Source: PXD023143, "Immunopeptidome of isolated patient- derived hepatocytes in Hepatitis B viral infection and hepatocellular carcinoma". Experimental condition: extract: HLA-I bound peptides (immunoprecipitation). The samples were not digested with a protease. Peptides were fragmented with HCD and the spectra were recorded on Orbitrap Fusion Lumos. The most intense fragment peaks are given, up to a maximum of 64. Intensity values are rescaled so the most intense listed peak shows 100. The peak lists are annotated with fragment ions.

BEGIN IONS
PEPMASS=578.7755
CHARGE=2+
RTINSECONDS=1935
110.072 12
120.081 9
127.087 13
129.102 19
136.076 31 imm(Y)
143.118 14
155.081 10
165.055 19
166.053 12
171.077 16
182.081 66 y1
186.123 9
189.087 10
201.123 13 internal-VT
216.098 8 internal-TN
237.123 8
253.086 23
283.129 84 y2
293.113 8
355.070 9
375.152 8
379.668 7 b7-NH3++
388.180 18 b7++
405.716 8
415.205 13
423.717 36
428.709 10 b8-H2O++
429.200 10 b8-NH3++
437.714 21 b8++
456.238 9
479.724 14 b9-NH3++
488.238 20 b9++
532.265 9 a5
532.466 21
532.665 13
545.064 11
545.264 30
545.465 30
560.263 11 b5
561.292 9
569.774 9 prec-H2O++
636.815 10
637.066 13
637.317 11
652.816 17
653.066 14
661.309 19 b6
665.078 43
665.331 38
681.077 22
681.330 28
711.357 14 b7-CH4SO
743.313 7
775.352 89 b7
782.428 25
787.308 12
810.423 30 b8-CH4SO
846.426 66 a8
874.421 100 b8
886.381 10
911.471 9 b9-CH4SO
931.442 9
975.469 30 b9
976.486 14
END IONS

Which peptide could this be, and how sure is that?
1. GM[+15.9949]QRATNVTY [99%]

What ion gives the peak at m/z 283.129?
m/z 283.129 represents y2, namely the last 2 residues (TY), charge 1+.

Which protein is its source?
Bifunctional 3'-phosphoadenosine 5'-phosphosulfate synthase 1 (PAPSS1, O43252), residues 21 to 30.

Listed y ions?
y1 and y2.